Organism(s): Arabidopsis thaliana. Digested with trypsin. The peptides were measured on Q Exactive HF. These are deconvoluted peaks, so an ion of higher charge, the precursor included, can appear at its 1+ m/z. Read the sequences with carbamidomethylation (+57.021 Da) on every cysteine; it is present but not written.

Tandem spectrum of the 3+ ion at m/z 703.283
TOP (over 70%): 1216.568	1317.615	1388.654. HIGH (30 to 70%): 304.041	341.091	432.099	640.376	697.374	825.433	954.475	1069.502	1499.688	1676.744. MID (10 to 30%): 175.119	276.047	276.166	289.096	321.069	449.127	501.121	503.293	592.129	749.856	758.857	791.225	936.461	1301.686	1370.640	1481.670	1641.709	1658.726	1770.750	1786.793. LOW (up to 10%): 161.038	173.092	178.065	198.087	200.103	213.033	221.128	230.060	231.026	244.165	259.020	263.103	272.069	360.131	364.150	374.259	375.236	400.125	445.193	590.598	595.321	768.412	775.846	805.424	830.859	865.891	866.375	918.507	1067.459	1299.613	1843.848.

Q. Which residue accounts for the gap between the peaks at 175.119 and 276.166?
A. The separation is 101.047, consistent with threonine (T) at residue mass 101.048.

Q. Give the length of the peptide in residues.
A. It has 18 residues.

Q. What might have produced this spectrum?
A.
1. CCQ(-17.03)CQATFDEGAGHQVTR (prob. 0.90)

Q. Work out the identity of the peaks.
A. 173.09 -> int AT, 175.12 -> y1, 200.10 -> int QA, 263.10 -> int FD, 272.07 -> int CQ(-17.03), 276.17 -> y2, 289.10 -> int CQ, 321.07 -> b2, 360.13 -> int CQA, 364.15 -> int TFD, 375.24 -> y3, 400.13 -> int Q(-17.03)CQ, 432.10 -> b3, 503.29 -> y4, 592.13 -> b4, 697.37 -> y6, 749.86 -> y14-H2O^2, 758.86 -> y14^2, 768.41 -> y7, 791.23 -> b6, 825.43 -> y8, 936.46 -> y9-H2O, 954.48 -> y9, 1069.50 -> y10, 1216.57 -> y11, 1299.61 -> y12-H2O, 1317.62 -> y12, 1370.64 -> y13-H2O, 1388.65 -> y13, 1499.69 -> y14-NH3, 1658.73 -> y15-H2O, 1676.74 -> y15, 1770.75 -> y16-NH3

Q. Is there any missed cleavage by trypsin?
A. No, none.

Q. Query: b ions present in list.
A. b2, b3, b4 and b6.